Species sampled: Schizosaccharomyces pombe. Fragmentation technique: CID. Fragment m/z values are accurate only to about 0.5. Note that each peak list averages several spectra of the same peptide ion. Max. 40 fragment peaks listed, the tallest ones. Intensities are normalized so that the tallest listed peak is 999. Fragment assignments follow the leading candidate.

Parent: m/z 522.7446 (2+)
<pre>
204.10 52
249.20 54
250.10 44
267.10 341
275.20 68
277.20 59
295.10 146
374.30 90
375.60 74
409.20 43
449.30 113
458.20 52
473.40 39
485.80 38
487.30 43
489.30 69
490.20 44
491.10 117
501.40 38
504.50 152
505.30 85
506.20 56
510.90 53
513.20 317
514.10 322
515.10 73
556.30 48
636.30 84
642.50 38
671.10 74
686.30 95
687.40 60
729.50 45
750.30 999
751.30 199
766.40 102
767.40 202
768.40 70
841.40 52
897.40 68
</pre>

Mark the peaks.
204.10 y2+ +GK, 275.20 y3+ +A, 374.30 y4+ +V, 489.30 y5+ +D, 636.30 y6+ +M(+15.99), 750.30 y7+ +N, 897.40 y8+ +F, 449.30 y8++, 295.10 b2+ +FF, 409.20 b3+ +N, 556.30 b4+ +M(+15.99), 671.10 b5+ +D, 841.40 b7+ +VA, 277.20 b2-H2O+, 267.10 a2+, 514.10 precursor-H2O++, 751.30 y7+ isotope

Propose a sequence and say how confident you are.
FFNM(+15.99)DVAGK (prob. 99%)

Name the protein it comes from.
SWI/SNF and RSC complexes subunit ssr4 (ssr4, Q9P7Y0), residues 93 to 101.

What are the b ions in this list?
b2, b3, b4, b5 and b7.